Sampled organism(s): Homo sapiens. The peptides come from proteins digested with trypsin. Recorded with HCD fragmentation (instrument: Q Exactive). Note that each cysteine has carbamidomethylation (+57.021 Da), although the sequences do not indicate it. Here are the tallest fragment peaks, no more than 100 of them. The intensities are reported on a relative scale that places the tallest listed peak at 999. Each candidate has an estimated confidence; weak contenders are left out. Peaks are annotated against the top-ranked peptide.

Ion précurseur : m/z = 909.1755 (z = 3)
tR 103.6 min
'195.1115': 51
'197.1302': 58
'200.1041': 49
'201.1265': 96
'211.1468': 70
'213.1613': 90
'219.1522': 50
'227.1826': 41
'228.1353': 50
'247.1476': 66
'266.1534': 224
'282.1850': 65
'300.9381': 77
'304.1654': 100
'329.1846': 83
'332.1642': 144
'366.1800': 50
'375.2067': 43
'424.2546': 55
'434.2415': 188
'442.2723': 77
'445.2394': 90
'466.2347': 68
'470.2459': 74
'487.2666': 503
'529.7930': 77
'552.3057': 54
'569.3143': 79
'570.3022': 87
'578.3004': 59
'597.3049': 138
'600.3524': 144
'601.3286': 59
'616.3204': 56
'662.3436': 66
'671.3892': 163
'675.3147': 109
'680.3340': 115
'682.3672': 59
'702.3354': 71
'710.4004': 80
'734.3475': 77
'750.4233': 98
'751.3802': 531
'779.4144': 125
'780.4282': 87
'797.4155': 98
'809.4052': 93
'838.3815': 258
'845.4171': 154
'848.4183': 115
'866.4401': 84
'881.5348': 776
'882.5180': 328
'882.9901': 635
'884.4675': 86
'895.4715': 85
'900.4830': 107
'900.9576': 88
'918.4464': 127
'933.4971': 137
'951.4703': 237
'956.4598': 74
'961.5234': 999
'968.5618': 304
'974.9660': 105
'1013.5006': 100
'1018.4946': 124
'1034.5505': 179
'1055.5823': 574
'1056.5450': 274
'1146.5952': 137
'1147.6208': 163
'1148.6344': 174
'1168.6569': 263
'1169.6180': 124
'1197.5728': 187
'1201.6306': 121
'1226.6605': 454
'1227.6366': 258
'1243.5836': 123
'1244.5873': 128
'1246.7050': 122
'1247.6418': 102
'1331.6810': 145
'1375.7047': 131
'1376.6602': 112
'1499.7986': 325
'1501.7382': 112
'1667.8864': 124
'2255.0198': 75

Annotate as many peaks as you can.
int QA 200.1041
int LS 201.1265
int PL 211.1468
int PPA 266.1534
int APL 282.1850
b6-NH3^2 332.1642
b3 366.1800
int PPAPA 434.2415
y4-NH3 470.2459
y4 487.2666
b10^2 529.7930
b11-H2O^2 569.3143
b11^2 578.3004
int PPAPAY 597.3049
y5 600.3524
b13^2 662.3436
y6 671.3892
b6 680.3340
b7-NH3 734.3475
y14^2 750.4233
b7 751.3802
b15^2 779.4144
b8 848.4183
y8 881.5348
y17^2 882.9901
b9 961.5234
y9 968.5618
y10 1055.5823
y11 1168.6569
b12 1226.6605
y14 1499.7986
y16 1667.8864

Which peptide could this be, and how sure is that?
1. HVEVSQAPLPPAPAYLSSPLALPSQR, firm, 99%